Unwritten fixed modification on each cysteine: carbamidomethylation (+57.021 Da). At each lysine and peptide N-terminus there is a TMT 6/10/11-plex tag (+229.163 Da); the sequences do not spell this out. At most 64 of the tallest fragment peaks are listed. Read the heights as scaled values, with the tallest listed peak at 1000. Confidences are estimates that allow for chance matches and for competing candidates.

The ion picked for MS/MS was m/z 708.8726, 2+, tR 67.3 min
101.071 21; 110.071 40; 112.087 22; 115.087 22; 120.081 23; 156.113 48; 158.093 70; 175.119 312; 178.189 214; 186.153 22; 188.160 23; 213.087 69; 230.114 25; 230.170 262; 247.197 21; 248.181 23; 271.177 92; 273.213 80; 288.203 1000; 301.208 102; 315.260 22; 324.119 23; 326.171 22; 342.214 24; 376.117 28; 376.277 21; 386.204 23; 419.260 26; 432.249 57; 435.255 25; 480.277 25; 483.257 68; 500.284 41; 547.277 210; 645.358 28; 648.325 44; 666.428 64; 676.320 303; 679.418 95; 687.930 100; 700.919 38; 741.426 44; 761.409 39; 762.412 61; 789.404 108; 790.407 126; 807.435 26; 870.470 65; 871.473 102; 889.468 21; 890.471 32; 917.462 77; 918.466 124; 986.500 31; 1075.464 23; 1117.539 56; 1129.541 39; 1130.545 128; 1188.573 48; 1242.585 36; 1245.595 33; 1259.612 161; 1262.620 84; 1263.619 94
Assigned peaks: 101.071 [Imm-Q], 112.087 [Imm-R-NH3], 158.093 [y1-NH3+], 175.119 [y1+], 213.087 [int PD], 230.170 [cleaved tag], 271.177 [y2-NH3+], 273.213 [a1+], 288.203 [y2+], 301.208 [b1+], 326.171 [int PDL], 376.117 [int MDE], 386.204 [y3-NH3+], 432.249 [b2+], 483.257 [y4-NH3+], 500.284 [y4+], 547.277 [b3+], 648.325 [a4+], 676.320 [b4+], 741.426 [y6+], 761.409 [a5+], 789.404 [b5+], 870.470 [y7+], 889.468 [a6+], 917.462 [b6+], 1129.541 [b8+]
ID: AMDEIQPDLR (prob. 0.99)
Theoretical neutral mass: 1415.7282 Da; Mass error: +1.8 ppm; Explained intensity: 60%; Backbone bonds with an ion: 8 of 9; Organism: Homo sapiens; Observed mass: 1415.731 Da

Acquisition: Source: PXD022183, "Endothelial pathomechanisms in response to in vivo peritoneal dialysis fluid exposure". The specimen is from Homo sapiens. Proteolytic enzyme: trypsin. MS2 spectra: HCD, acquired on Q Exactive.